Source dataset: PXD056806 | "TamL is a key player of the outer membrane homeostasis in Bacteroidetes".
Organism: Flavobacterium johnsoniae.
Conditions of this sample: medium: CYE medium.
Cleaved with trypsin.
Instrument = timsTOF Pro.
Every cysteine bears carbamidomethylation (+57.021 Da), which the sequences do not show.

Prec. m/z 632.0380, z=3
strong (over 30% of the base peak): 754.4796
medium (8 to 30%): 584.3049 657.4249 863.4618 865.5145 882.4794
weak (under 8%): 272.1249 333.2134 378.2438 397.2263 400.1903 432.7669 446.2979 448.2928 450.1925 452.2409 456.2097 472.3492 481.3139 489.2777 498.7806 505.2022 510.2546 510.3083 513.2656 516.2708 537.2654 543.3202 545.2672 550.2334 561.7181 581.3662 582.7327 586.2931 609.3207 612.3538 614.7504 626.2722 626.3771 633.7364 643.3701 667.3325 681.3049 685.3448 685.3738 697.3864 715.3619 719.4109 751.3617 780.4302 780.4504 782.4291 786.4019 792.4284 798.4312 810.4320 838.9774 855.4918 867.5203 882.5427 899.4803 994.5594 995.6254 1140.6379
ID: AIGQDVLTTLQPGQLLVK
Certainty: 99%
Mods: none
Molecular formula: C85H148N22O26
Matched intensity: 47%
Bond coverage: 9 of 17
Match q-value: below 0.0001
Source protein: Signal recognition particle protein (ffh, A0A1M5KVF0)
Protein positions: 59-76
Measured neutral mass: 1893.092 Da
Stretches of unproven order: A1-I2, G3-V6, G13-Q14, L15-K18
Fragment annotation:
y4+: 472.3492
b6+: 584.3049
y6+: 657.4249
b7+: 697.3864
y7+: 754.4796
b8-H2O+: 780.4302
b8+: 798.4312
y16++: 855.4918
y8-NH3+: 865.5145
y8+: 882.5427
b9+: 899.4803
b10-H2O+: 994.5594
y9+: 995.6254
b11+: 1140.6379